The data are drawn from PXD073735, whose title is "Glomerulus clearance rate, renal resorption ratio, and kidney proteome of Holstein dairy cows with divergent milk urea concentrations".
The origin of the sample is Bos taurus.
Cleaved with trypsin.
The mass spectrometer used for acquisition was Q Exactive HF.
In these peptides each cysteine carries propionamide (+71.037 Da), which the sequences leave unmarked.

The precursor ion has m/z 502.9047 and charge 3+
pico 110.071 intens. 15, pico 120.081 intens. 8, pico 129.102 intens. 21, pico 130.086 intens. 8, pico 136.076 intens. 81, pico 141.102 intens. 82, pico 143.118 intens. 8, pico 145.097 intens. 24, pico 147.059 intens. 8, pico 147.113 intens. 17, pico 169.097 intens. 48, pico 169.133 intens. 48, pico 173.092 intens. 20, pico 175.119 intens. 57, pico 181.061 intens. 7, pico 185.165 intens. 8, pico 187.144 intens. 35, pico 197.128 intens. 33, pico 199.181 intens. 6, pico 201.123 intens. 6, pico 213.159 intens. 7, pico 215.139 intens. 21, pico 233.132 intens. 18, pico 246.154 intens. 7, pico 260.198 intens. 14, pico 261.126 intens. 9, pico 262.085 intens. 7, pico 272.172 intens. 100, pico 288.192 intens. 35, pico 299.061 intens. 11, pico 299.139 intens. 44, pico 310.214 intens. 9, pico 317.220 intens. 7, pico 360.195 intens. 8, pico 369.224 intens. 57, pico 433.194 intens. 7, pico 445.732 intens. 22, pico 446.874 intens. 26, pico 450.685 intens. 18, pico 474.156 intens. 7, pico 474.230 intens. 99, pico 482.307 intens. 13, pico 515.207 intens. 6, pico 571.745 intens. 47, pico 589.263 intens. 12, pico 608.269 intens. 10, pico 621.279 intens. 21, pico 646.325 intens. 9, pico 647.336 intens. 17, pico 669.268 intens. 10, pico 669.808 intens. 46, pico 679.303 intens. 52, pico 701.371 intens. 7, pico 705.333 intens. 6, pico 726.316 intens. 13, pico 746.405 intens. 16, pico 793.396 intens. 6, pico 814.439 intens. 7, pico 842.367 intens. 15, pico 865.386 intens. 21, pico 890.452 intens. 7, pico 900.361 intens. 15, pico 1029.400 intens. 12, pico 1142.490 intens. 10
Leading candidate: PAPVLECHDPSDR 0.99
Modified residues: only the fixed ones; Error: -0.7 ppm; Cleavages seen: 10 of 12; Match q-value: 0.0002; Source protein: Propionyl-CoA carboxylase beta chain, mitochondrial (PCCB, Q2TBR0); Protein positions: 285-297; Species: Bos taurus; Peptide ends: one end was not made by the enzyme
Matched peaks:
pico 110.071 intens. 15 [Imm-H], pico 120.081 intens. 8 [none], pico 129.102 intens. 21 [none], pico 130.086 intens. 8 [none], pico 136.076 intens. 81 [none], pico 141.102 intens. 82 [a2], pico 143.118 intens. 8 [none], pico 145.097 intens. 24 [none], pico 147.059 intens. 8 [none], pico 147.113 intens. 17 [none], pico 169.097 intens. 48 [b2], pico 169.133 intens. 48 [none], pico 173.092 intens. 20 [none], pico 175.119 intens. 57 [y1], pico 181.061 intens. 7 [none], pico 185.165 intens. 8 [none], pico 187.144 intens. 35 [none], pico 197.128 intens. 33 [none], pico 199.181 intens. 6 [none], pico 201.123 intens. 6 [none], pico 213.159 intens. 7 [none], pico 215.139 intens. 21 [none], pico 233.132 intens. 18 [none], pico 246.154 intens. 7 [none], pico 260.198 intens. 14 [none], pico 261.126 intens. 9 [none], pico 262.085 intens. 7 [none], pico 272.172 intens. 100 [none], pico 288.192 intens. 35 [none], pico 299.061 intens. 11 [none], pico 299.139 intens. 44 [none], pico 310.214 intens. 9 [PVL internal], pico 317.220 intens. 7 [none], pico 360.195 intens. 8 [none], pico 369.224 intens. 57 [none], pico 433.194 intens. 7 [none], pico 445.732 intens. 22 [none], pico 446.874 intens. 26 [y11+++], pico 450.685 intens. 18 [y7++], pico 474.156 intens. 7 [none], pico 474.230 intens. 99 [y4], pico 482.307 intens. 13 [none], pico 515.207 intens. 6 [y8++], pico 571.745 intens. 47 [y9++], pico 589.263 intens. 12 [y5], pico 608.269 intens. 10 [none], pico 621.279 intens. 21 [y10++], pico 646.325 intens. 9 [none], pico 647.336 intens. 17 [none], pico 669.268 intens. 10 [none], pico 669.808 intens. 46 [y11++], pico 679.303 intens. 52 [none], pico 701.371 intens. 7 [none], pico 705.333 intens. 6 [y12++], pico 726.316 intens. 13 [y6], pico 746.405 intens. 16 [none], pico 793.396 intens. 6 [none], pico 814.439 intens. 7 [none], pico 842.367 intens. 15 [none], pico 865.386 intens. 21 [none], pico 890.452 intens. 7 [none], pico 900.361 intens. 15 [y7], pico 1029.400 intens. 12 [y8], pico 1142.490 intens. 10 [y9]